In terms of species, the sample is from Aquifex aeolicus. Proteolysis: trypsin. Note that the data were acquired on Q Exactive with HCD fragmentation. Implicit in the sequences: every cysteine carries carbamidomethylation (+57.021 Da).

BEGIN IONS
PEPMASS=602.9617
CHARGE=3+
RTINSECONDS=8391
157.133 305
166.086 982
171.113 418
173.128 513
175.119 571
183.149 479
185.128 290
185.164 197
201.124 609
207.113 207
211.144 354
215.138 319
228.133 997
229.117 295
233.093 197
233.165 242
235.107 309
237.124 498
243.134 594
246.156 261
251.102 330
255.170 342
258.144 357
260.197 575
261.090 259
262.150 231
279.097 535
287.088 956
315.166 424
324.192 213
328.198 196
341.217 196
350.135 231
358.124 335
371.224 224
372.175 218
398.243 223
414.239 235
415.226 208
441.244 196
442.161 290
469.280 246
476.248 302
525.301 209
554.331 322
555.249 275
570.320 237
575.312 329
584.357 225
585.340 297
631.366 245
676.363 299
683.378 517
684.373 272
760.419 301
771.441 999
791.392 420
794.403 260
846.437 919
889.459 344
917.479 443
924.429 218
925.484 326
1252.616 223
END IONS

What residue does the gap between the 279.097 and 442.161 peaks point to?
gap=163.064; residue=tyrosine (Y); residue mass=163.063

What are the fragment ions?
  260.20 y(2)
  631.37 y(5)
  760.42 y(6)
  889.46 y(7)
  1252.62 y(10)
  279.10 b(2)
  442.16 b(3)
  555.25 b(4)
  371.22 y(3)-H2O
  261.09 b(2)-H2O
  251.10 a(2)

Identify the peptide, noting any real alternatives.
YDYLYSIEELEEIK [99%]

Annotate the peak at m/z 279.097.
m/z 279.097 is identified as b(2), representing the first 2 residues (YD), charge 1+.

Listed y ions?
y2, y5, y6, y7 and y10.

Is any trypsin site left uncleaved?
No missed sites.

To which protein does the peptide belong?
DUF72 domain-containing protein (aq_1408, O67407), residues 211 to 224.